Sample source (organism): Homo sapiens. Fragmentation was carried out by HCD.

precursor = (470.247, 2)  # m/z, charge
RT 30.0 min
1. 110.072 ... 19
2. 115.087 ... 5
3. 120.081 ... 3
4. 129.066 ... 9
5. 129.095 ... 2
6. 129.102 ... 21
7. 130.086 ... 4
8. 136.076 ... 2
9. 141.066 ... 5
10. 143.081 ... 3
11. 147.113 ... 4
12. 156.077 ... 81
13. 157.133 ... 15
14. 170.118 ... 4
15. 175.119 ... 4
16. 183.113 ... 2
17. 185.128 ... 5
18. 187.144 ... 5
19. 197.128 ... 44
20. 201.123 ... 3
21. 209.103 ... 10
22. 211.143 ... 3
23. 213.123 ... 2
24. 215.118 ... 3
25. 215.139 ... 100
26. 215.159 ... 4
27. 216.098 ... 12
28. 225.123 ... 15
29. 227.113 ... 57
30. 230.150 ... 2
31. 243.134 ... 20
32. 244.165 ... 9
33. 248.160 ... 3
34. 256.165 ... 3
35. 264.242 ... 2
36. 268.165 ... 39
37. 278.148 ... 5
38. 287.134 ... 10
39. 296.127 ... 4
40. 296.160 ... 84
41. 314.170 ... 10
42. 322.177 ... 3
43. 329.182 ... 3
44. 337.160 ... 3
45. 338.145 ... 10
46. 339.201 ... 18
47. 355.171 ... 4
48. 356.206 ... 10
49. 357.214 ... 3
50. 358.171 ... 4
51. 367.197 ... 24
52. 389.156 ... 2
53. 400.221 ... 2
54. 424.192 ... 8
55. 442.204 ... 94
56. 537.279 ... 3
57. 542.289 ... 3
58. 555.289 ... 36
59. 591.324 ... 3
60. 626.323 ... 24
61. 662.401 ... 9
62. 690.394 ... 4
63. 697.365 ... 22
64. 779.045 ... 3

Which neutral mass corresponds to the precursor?
Evaluating 2 × (m/z − 1.00728) gives 938.479 Da.

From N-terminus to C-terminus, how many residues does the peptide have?
9 residues.

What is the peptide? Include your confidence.
ELAAISQAH
Certainty: confident, 99%
Not ruled out: none found

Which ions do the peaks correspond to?
H immonium: 110.072
int AA-CO: 115.087
int AA: 143.081
y1: 156.077
int LA-CO: 157.133
int IS-H2O: 183.113
int LA: 185.128
int IS: 201.123
y2-H2O: 209.103
a2: 215.139
int SQ: 216.098
b2-H2O: 225.123
y2: 227.113
b2: 243.134
int LAA: 256.165
y5^2: 278.148
int SQA: 287.134
b3-H2O: 296.160
b3: 314.170
int ISQ: 329.182
y3-H2O: 337.160
y3-NH3: 338.145
y3: 355.171
b4-H2O: 367.197
int AISQ: 400.221
y4-H2O: 424.192
y4: 442.204
y5-H2O: 537.279
y5: 555.289
y6: 626.323
y7: 697.365